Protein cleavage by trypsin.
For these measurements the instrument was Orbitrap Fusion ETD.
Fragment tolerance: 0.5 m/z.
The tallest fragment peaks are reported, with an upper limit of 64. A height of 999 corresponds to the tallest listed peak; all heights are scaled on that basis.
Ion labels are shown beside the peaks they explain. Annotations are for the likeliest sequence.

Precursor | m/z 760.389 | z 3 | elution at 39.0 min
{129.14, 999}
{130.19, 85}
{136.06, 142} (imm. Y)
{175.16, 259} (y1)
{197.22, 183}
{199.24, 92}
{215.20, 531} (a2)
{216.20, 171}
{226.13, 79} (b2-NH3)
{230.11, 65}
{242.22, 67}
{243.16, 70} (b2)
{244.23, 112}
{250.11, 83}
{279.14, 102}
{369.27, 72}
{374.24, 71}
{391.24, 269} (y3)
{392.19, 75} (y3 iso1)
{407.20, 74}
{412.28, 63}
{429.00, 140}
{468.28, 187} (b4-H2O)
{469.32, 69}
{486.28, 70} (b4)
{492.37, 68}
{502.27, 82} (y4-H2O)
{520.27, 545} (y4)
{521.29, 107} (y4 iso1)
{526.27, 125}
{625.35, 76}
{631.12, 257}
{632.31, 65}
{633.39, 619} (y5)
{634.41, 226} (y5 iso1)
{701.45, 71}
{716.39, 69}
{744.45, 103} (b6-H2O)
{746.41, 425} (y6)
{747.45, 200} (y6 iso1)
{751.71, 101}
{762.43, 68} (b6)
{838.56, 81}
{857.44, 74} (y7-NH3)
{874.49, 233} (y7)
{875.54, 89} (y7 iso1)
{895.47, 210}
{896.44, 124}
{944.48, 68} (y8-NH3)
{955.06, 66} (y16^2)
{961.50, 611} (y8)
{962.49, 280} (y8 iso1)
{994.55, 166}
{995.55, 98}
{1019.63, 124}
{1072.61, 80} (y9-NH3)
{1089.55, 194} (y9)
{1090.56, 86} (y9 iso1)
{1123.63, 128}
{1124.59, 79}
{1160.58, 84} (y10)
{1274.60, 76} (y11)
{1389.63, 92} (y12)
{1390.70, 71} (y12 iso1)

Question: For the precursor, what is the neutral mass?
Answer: 2278.145 Da, i.e. (m/z − 1.00728) × 3.

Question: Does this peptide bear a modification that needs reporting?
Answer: Modifications to report: none.

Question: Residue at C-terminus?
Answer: Arginine (R).

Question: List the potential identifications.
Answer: EIKDYIKDNAQSQLLESER 0.99

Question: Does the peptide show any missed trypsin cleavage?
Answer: 2 in total, after K3 and K7.